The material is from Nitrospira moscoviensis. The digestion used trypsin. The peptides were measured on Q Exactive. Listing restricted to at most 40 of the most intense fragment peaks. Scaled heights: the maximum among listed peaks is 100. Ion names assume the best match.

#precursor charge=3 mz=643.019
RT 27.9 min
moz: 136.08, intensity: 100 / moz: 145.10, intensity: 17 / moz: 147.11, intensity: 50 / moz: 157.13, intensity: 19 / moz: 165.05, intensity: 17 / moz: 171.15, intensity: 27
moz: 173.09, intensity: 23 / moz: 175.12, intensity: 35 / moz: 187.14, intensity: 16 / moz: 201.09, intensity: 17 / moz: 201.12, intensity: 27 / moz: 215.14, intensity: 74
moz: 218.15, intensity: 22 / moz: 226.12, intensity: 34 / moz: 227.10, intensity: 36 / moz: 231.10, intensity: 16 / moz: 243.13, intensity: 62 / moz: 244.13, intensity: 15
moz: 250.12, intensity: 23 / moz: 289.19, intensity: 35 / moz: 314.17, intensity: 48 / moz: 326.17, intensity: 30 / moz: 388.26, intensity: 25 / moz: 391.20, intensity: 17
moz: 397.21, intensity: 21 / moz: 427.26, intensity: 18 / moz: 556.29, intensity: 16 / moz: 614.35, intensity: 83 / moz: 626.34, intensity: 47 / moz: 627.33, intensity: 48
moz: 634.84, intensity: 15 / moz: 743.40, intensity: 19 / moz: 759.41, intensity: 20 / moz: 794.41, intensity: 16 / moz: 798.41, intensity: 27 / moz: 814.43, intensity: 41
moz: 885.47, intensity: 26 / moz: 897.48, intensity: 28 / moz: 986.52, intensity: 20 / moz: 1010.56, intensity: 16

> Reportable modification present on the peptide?
No.

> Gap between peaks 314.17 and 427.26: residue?
That is a gap of 113.09, so it matches leucine or isoleucine (L/I) (residue mass 113.08).

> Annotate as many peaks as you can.
147.11 is y1 | 218.15 is y2 | 289.19 is y3 | 145.10 is y3 2+ | 388.26 is y4 | 614.35 is y6 | 743.40 is y7 | 814.43 is y8 | 885.47 is y9 | 986.52 is y10 | 243.13 is b2 | 314.17 is b3 | 427.26 is b4 | 201.12 is y2-NH3 | 556.29 is y12-NH3 2+ | 215.14 is a2 | 173.09 is int(AT) | 201.09 is int(EA) | 226.12 is int(AAT-H2O) | 227.10 is int(EP) | 244.13 is int(AAT) | 326.17 is int(PEV) | 397.21 is int(PEVA)

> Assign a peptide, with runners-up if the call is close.
LEALLTSAAATAAEPEVAAK
Certainty: 99%

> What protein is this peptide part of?
Large ribosomal subunit protein bL25 (rplY, A0A0K2G7Z5), residues 192 to 211.

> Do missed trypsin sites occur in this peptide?
Zero missed sites.

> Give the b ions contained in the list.
b2, b3 and b4.